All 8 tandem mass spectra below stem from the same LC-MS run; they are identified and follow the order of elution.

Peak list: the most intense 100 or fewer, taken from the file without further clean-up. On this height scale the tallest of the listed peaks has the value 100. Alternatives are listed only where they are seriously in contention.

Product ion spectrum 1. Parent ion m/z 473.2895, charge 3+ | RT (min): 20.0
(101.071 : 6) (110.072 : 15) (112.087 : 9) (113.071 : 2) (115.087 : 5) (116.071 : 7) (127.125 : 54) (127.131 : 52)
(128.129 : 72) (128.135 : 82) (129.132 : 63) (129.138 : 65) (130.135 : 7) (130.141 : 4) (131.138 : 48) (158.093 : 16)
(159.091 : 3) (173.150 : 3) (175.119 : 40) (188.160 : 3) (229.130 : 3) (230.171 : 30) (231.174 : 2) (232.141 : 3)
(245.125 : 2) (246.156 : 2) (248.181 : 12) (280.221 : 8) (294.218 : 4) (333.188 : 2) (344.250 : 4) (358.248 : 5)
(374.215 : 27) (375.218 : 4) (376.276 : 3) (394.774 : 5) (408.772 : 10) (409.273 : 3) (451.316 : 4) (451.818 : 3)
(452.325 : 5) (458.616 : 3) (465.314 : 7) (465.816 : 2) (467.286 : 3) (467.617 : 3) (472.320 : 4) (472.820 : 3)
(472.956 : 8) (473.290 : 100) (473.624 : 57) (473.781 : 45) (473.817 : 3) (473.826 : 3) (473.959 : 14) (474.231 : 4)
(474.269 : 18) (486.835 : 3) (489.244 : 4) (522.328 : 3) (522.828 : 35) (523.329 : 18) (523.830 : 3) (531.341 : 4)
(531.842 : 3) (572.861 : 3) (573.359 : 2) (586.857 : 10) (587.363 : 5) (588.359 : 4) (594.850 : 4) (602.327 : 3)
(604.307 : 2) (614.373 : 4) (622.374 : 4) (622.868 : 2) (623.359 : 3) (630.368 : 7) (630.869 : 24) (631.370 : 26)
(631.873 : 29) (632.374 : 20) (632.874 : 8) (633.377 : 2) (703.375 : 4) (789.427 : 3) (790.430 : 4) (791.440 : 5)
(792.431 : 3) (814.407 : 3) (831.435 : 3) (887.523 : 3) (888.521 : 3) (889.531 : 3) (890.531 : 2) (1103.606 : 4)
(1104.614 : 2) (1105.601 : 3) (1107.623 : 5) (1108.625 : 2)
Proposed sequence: [+229.1629]-K[+229.1629]QTIDQAR, probability 99%
Fragment ions: 175.119 -> y1, 246.156 -> y2, 374.215 -> y3, 489.244 -> y4, 245.125 -> y4^2, 602.327 -> y5, 703.375 -> y6, 831.435 -> y7, 294.218 -> b1^2, 358.248 -> b2^2, 408.772 -> b3^2, 465.314 -> b4^2, 522.828 -> b5^2, 586.857 -> b6^2, 622.374 -> b7^2, 158.093 -> y1-NH3, 229.130 -> y2-NH3, 814.407 -> y7-NH3, 467.286 -> p-H2O^3, 473.290 -> p^3, 101.071 -> imm. Q, 112.087 -> imm. R-NH3, 230.171 -> intact tag, 127.125 -> tag reporter, 127.131 -> tag reporter, 128.129 -> tag reporter, 128.135 -> tag reporter, 129.132 -> tag reporter, 129.138 -> tag reporter, 130.135 -> tag reporter, 130.141 -> tag reporter, 131.138 -> tag reporter, 231.174 -> intact tag 13C, 375.218 -> y3 13C, 409.273 -> b3^2 13C, 465.816 -> b4^2 13C, 467.617 -> p-H2O^3 13C, 473.624 -> p^3 13C, 523.329 -> b5^2 13C, 523.830 -> b5^2 13C2, 587.363 -> b6^2 13C

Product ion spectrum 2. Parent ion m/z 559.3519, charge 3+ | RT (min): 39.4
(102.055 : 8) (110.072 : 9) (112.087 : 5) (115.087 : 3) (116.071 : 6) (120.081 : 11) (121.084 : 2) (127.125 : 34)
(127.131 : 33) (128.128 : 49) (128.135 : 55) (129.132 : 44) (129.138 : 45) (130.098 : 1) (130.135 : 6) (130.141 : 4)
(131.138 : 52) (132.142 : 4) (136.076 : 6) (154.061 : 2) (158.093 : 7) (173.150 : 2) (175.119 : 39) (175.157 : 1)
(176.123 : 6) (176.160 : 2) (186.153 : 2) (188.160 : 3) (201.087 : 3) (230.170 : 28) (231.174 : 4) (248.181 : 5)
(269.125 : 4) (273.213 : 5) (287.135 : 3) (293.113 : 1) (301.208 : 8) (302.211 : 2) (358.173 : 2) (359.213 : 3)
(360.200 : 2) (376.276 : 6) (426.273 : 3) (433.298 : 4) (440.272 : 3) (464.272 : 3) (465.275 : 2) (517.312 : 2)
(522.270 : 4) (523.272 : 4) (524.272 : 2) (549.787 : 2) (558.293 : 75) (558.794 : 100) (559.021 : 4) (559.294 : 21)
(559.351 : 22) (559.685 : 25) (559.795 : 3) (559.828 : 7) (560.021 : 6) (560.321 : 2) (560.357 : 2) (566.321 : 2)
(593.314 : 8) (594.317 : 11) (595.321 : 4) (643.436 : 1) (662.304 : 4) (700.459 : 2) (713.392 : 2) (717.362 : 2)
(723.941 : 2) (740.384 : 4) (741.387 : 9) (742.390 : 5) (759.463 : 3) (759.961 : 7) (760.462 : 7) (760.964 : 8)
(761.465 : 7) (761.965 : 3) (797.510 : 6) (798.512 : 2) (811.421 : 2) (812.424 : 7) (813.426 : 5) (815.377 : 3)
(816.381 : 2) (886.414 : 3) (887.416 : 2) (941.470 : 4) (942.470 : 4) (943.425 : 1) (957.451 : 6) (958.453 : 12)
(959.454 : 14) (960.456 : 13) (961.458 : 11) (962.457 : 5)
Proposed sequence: [+229.1629]-EYK[+229.1629]PGPIGK[+229.1629], probability 90%
Fragment ions: 376.276 -> y1, 433.298 -> y2, 643.436 -> y4, 700.459 -> y5, 797.510 -> y6, 359.213 -> b1, 440.272 -> b3^2, 517.312 -> b5^2, 559.351 -> p^3, 102.055 -> imm. E, 136.076 -> imm. Y, 230.170 -> intact tag, 127.125 -> tag reporter, 127.131 -> tag reporter, 128.128 -> tag reporter, 128.135 -> tag reporter, 129.132 -> tag reporter, 129.138 -> tag reporter, 130.135 -> tag reporter, 130.141 -> tag reporter, 131.138 -> tag reporter, 132.142 -> tag reporter 13C, 231.174 -> intact tag 13C, 559.685 -> p^3 13C, 560.021 -> p^3 13C2, 560.357 -> p^3 13C3, 798.512 -> y6 13C
Looks chimeric with: [+229.1629]-AYEFAER, 2+, precursor 557.79. Ions: 175.119 -> y1, 464.272 -> b2, 522.270 -> y4, 593.314 -> b3, 740.384 -> b4, 811.421 -> b5

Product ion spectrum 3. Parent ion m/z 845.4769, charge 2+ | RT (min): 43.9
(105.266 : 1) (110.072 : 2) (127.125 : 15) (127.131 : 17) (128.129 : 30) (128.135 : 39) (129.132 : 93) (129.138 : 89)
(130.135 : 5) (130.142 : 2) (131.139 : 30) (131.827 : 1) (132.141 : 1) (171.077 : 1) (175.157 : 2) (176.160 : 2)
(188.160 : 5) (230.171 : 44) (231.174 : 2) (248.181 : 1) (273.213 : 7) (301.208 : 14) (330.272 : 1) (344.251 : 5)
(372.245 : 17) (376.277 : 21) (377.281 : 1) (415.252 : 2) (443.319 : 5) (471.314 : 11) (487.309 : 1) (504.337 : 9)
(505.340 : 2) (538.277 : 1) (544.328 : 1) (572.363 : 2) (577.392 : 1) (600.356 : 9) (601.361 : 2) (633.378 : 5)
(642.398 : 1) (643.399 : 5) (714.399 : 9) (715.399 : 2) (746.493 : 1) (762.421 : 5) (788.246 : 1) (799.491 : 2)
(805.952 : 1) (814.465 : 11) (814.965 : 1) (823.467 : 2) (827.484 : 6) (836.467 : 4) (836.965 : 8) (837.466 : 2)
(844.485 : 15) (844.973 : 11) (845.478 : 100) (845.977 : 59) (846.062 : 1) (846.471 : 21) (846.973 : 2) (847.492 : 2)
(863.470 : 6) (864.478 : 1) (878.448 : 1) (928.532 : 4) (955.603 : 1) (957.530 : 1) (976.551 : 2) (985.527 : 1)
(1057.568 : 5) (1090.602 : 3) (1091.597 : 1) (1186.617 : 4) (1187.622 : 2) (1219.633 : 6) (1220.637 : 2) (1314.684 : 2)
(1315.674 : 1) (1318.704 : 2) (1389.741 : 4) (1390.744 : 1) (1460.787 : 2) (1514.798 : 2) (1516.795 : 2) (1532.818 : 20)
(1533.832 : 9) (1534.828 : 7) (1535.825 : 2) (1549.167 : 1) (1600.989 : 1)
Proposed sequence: [+229.1629]-AAVENLTEEQK[+229.1629], probability 99%
Fragment ions: 376.277 -> y1, 504.337 -> y2, 633.378 -> y3, 762.421 -> y4, 863.470 -> y5, 976.551 -> y6, 1090.602 -> y7, 1219.633 -> y8, 1318.704 -> y9, 1389.741 -> y10, 301.208 -> b1, 372.245 -> b2, 471.314 -> b3, 600.356 -> b4, 714.399 -> b5, 827.484 -> b6, 928.532 -> b7, 1057.568 -> b8, 1186.617 -> b9, 1314.684 -> b10, 487.309 -> y2-NH3, 273.213 -> a1, 344.251 -> a2, 443.319 -> a3, 572.363 -> a4, 799.491 -> a6, 836.467 -> p-H2O^2, 836.965 -> p-NH3^2, 845.478 -> p^2, 230.171 -> intact tag, 127.125 -> tag reporter, 127.131 -> tag reporter, 128.129 -> tag reporter, 128.135 -> tag reporter, 129.132 -> tag reporter, 129.138 -> tag reporter, 130.135 -> tag reporter, 130.142 -> tag reporter, 131.139 -> tag reporter, 132.141 -> tag reporter 13C, 231.174 -> intact tag 13C, 377.281 -> y1 13C, 505.340 -> y2 13C, 601.361 -> b4 13C, 715.399 -> b5 13C, 837.466 -> p-NH3^2 13C, 845.977 -> p^2 13C, 846.471 -> p^2 13C2, 846.973 -> p^2 13C3, 864.478 -> y5 13C, 1091.597 -> y7 13C, 1187.622 -> b9 13C, 1220.637 -> y8 13C, 1390.744 -> y10 13C

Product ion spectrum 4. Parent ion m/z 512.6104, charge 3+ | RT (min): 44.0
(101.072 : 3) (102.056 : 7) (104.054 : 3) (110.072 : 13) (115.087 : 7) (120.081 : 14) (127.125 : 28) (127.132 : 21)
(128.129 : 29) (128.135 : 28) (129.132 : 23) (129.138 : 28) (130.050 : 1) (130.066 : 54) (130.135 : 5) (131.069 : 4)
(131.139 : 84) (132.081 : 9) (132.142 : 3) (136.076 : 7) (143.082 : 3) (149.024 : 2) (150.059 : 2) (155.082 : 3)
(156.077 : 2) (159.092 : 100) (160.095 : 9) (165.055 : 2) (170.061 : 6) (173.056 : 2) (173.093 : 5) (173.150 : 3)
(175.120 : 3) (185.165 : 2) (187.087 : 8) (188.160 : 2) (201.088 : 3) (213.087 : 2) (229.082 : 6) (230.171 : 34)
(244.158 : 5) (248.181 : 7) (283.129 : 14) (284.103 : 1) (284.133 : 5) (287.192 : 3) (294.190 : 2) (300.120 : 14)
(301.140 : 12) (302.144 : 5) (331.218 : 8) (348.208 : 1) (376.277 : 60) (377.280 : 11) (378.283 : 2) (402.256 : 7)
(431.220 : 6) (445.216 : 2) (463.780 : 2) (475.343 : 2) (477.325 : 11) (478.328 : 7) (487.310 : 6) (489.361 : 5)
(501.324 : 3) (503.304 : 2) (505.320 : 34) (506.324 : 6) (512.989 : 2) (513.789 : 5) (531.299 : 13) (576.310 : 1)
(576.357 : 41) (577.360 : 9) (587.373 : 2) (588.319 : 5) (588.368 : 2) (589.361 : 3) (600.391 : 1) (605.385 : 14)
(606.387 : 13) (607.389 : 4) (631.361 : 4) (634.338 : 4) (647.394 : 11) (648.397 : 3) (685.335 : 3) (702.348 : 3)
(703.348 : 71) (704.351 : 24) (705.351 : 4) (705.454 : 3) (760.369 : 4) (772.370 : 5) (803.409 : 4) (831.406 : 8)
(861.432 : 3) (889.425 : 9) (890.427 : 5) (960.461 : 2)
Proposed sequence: [+229.1629]-TAEGDWAAEK[+229.1629], probability 99%
Fragment ions: 376.277 -> y1, 505.320 -> y2, 576.357 -> y3, 647.394 -> y4, 331.218 -> b1, 402.256 -> b2, 531.299 -> b3, 588.319 -> b4, 703.348 -> b5, 889.425 -> b6, 960.461 -> b7, 487.310 -> y2-H2O, 244.158 -> y2-H2O^2, 685.335 -> b5-H2O, 503.304 -> a3, 861.432 -> a6, 115.087 -> internal AA-CO, 143.082 -> internal AA, 173.056 -> internal GD, 173.093 -> internal AE-CO, 201.088 -> internal AE, 102.056 -> imm. E, 159.092 -> imm. W, 230.171 -> intact tag, 127.125 -> tag reporter, 127.132 -> tag reporter, 128.129 -> tag reporter, 128.135 -> tag reporter, 129.132 -> tag reporter, 129.138 -> tag reporter, 130.135 -> tag reporter, 131.139 -> tag reporter, 132.142 -> tag reporter 13C, 160.095 -> imm. W 13C, 377.280 -> y1 13C, 378.283 -> y1 13C2, 506.324 -> y2 13C, 577.360 -> y3 13C, 648.397 -> y4 13C, 704.351 -> b5 13C, 705.351 -> b5 13C2, 890.427 -> b6 13C

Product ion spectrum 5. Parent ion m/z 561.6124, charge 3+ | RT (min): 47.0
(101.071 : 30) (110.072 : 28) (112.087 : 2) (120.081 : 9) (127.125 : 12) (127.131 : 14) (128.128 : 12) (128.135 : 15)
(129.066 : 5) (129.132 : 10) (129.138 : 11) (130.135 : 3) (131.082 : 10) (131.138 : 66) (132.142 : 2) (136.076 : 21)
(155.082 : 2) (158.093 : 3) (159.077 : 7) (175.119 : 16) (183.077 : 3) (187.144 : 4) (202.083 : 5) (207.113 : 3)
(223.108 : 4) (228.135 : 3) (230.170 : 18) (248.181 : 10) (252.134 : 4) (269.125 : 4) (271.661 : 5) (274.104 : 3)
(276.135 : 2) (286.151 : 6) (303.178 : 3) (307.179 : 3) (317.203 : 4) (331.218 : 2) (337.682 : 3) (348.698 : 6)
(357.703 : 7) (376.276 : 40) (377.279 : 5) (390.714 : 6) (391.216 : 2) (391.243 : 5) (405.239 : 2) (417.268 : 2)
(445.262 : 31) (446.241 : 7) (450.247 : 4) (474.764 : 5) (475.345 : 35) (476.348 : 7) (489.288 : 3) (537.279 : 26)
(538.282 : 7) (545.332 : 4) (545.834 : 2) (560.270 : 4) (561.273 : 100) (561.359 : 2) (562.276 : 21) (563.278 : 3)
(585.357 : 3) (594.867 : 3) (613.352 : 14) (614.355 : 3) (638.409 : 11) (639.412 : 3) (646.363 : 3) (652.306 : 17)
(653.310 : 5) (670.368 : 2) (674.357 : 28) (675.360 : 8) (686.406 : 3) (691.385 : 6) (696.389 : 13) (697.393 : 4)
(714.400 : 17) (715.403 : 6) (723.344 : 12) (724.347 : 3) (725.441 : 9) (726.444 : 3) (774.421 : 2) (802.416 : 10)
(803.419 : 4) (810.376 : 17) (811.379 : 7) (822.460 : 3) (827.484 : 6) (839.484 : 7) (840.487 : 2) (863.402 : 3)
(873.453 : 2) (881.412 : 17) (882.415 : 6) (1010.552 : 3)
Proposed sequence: [+229.1629]-TDDLQASADSFQR, probability 99%
Fragment ions: 175.119 -> y1, 303.178 -> y2, 450.247 -> y3, 537.279 -> y4, 652.306 -> y5, 723.344 -> y6, 810.376 -> y7, 881.412 -> y8, 331.218 -> b1, 446.241 -> b2, 674.357 -> b4, 802.416 -> b5, 873.453 -> b6, 158.093 -> y1-NH3, 286.151 -> y2-NH3, 863.402 -> y8-H2O, 646.363 -> a4, 774.421 -> a5, 274.104 -> internal SAD, 101.071 -> imm. Q, 112.087 -> imm. R-NH3, 120.081 -> imm. F, 230.170 -> intact tag, 127.125 -> tag reporter, 127.131 -> tag reporter, 128.128 -> tag reporter, 128.135 -> tag reporter, 129.132 -> tag reporter, 129.138 -> tag reporter, 130.135 -> tag reporter, 131.138 -> tag reporter, 132.142 -> tag reporter 13C, 538.282 -> y4 13C, 653.310 -> y5 13C, 675.360 -> b4 13C, 724.347 -> y6 13C, 803.419 -> b5 13C, 811.379 -> y7 13C, 882.415 -> y8 13C

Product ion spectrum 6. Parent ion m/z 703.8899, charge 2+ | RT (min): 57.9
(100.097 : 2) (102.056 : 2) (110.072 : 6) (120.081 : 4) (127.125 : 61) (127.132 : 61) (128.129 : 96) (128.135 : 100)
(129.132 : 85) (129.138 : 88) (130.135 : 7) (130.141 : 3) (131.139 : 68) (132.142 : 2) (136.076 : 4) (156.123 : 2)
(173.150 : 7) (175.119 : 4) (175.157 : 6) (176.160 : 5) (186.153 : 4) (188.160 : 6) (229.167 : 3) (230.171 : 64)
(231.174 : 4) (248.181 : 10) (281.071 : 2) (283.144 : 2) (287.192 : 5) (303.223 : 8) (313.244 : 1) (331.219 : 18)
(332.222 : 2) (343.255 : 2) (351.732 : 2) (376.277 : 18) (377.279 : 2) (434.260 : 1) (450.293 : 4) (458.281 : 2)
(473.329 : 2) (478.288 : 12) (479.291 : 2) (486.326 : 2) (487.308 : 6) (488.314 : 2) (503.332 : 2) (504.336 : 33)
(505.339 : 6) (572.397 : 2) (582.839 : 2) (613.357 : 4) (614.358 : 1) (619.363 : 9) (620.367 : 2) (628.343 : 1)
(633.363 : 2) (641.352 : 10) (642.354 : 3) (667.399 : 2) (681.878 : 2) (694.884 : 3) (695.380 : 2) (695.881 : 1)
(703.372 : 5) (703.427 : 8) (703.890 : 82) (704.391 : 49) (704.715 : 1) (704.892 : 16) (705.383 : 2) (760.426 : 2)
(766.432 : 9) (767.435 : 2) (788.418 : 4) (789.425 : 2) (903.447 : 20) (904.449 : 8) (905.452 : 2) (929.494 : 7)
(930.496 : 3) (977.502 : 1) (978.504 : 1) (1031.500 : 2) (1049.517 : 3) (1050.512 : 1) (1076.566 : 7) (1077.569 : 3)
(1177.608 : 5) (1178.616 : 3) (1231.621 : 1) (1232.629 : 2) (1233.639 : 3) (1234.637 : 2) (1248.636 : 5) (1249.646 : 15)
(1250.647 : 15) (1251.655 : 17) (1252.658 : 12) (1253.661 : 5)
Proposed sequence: [+229.1629]-TFYFDQK[+229.1629], probability 99%
Fragment ions: 376.277 -> y1, 504.336 -> y2, 619.363 -> y3, 766.432 -> y4, 929.494 -> y5, 1076.566 -> y6, 331.219 -> b1, 478.288 -> b2, 641.352 -> b3, 788.418 -> b4, 903.447 -> b5, 1031.500 -> b6, 486.326 -> y2-H2O, 487.308 -> y2-NH3, 303.223 -> a1, 450.293 -> a2, 613.357 -> a3, 760.426 -> a4, 694.884 -> p-H2O^2, 703.890 -> p^2, 120.081 -> imm. F, 136.076 -> imm. Y, 230.171 -> intact tag, 127.125 -> tag reporter, 127.132 -> tag reporter, 128.129 -> tag reporter, 128.135 -> tag reporter, 129.132 -> tag reporter, 129.138 -> tag reporter, 130.135 -> tag reporter, 130.141 -> tag reporter, 131.139 -> tag reporter, 132.142 -> tag reporter 13C, 231.174 -> intact tag 13C, 332.222 -> b1 13C, 377.279 -> y1 13C, 479.291 -> b2 13C, 488.314 -> y2-NH3 13C, 505.339 -> y2 13C, 614.358 -> a3 13C, 620.367 -> y3 13C, 642.354 -> b3 13C, 695.380 -> p-H2O^2 13C, 695.881 -> p-H2O^2 13C2, 704.391 -> p^2 13C, 704.892 -> p^2 13C2, 767.435 -> y4 13C, 789.425 -> b4 13C, 904.449 -> b5 13C, 905.452 -> b5 13C2, 930.496 -> y5 13C, 1077.569 -> y6 13C

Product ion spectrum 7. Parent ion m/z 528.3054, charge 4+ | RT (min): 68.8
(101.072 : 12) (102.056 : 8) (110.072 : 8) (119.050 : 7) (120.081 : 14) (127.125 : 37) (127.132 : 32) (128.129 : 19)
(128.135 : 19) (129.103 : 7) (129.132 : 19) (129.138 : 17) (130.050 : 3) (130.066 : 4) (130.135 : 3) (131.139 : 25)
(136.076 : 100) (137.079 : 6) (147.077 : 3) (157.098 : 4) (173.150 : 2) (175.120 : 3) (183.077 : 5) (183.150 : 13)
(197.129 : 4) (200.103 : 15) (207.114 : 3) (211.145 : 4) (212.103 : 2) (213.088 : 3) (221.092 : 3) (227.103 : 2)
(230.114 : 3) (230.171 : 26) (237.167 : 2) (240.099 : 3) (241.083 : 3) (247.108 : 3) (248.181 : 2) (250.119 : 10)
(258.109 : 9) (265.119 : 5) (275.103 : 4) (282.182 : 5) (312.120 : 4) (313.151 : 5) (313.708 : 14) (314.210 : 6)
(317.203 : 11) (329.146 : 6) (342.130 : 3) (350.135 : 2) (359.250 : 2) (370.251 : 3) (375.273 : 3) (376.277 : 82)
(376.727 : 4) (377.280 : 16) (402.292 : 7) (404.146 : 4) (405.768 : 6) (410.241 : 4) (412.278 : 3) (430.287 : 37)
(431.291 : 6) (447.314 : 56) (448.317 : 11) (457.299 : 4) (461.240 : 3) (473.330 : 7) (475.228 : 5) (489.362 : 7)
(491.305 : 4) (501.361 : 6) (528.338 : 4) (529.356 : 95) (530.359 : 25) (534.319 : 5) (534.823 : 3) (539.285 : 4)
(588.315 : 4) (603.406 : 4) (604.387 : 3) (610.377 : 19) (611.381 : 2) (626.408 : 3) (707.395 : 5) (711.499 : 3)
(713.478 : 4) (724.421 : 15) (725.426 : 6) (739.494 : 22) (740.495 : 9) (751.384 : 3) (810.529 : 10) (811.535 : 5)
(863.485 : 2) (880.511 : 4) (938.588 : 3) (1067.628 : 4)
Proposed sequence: [+229.1629]-SIVPIAQEYGVNYAK[+229.1629], probability 99%
Fragment ions: 376.277 -> y1, 447.314 -> y2, 610.377 -> y3, 724.421 -> y4, 880.511 -> y6, 317.203 -> b1, 430.287 -> b2, 626.408 -> b4, 739.494 -> b5, 810.529 -> b6, 938.588 -> b7, 1067.628 -> b8, 359.250 -> y1-NH3, 707.395 -> y4-NH3, 863.485 -> y6-NH3, 412.278 -> b2-H2O, 402.292 -> a2, 501.361 -> a3, 711.499 -> a5, 129.103 -> internal GV-CO, 157.098 -> internal GV, 183.150 -> internal PI-CO, 197.129 -> internal VP, 200.103 -> internal AQ, 211.145 -> internal PI, 221.092 -> internal YG, 230.114 -> internal QE-CO, 240.099 -> internal QE-H2O, 258.109 -> internal QE, 282.182 -> internal PIA, 329.146 -> internal AQE, 350.135 -> internal EYG, 410.241 -> internal PIAQ, 539.285 -> internal PIAQE, 101.072 -> imm. Q, 102.056 -> imm. E, 136.076 -> imm. Y, 230.171 -> intact tag, 127.125 -> tag reporter, 127.132 -> tag reporter, 128.129 -> tag reporter, 128.135 -> tag reporter, 129.132 -> tag reporter, 129.138 -> tag reporter, 130.135 -> tag reporter, 131.139 -> tag reporter, 137.079 -> imm. Y 13C, 377.280 -> y1 13C, 431.291 -> b2 13C, 448.317 -> y2 13C, 611.381 -> y3 13C, 725.426 -> y4 13C, 740.495 -> b5 13C, 811.535 -> b6 13C

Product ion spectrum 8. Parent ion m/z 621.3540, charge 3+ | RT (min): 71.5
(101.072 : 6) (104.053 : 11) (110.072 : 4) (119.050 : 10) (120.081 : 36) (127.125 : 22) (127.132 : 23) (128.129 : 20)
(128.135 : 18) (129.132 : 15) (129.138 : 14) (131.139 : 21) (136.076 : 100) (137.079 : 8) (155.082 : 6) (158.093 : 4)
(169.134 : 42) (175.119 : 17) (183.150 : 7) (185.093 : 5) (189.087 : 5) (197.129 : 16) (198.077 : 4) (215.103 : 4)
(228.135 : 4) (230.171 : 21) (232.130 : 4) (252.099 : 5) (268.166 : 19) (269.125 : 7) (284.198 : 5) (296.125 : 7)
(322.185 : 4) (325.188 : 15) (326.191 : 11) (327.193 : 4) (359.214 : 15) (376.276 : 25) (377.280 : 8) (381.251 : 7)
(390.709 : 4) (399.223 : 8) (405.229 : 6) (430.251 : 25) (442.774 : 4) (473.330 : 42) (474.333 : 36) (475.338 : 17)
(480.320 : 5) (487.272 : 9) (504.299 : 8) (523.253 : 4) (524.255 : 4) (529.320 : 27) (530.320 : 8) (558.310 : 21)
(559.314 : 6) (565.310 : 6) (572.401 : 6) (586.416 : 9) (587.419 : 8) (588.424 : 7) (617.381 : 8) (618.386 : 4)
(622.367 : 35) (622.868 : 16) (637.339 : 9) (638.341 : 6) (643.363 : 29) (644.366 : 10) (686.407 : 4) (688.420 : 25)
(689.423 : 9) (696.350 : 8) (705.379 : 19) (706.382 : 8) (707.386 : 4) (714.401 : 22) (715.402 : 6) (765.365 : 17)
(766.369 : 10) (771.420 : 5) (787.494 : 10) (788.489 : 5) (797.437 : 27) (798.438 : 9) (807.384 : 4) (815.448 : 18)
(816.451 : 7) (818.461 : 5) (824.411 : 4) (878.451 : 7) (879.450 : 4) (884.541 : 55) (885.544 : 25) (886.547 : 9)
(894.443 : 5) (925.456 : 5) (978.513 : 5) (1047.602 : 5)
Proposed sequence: [+229.1629]-EAVNATYPVAIVMVR, probability 99%
Fragment ions: 175.119 -> y1, 405.229 -> y3, 504.299 -> y4, 617.381 -> y5, 688.420 -> y6, 787.494 -> y7, 884.541 -> y8, 442.774 -> y8^2, 1047.602 -> y9, 359.214 -> b1, 430.251 -> b2, 529.320 -> b3, 643.363 -> b4, 714.401 -> b5, 815.448 -> b6, 978.513 -> b7, 158.093 -> y1-NH3, 487.272 -> y4-NH3, 797.437 -> b6-H2O, 686.407 -> a5, 169.134 -> internal PV-CO, 197.129 -> internal PV, 268.166 -> internal PVA, 284.198 -> internal VAI, 381.251 -> internal PVAI, 480.320 -> internal PVAIV, 104.053 -> imm. M, 136.076 -> imm. Y, 230.171 -> intact tag, 127.125 -> tag reporter, 127.132 -> tag reporter, 128.129 -> tag reporter, 128.135 -> tag reporter, 129.132 -> tag reporter, 129.138 -> tag reporter, 131.139 -> tag reporter, 137.079 -> imm. Y 13C, 530.320 -> b3 13C, 618.386 -> y5 13C, 644.366 -> b4 13C, 689.423 -> y6 13C, 715.402 -> b5 13C, 798.438 -> b6-H2O 13C, 816.451 -> b6 13C, 885.544 -> y8 13C, 886.547 -> y8 13C2

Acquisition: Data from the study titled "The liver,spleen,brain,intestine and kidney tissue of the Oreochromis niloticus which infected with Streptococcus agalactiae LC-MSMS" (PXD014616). The sample is from Oreochromis niloticus niloticus. Nile tilapia were infected with a virulent Streptococcus agalactiae strain (HN016) or its attenuated passage-derived strain (YM001), alongside uninfected controls, to study how the pathogen causes acute meningitis. Host tissues were analysed by TMT-labelled quantitative proteomics with high-pH peptide fractionation. Experimental condition: fraction: 5. enzyme=trypsin. Fragmentation by HCD; spectra measured on Q Exactive.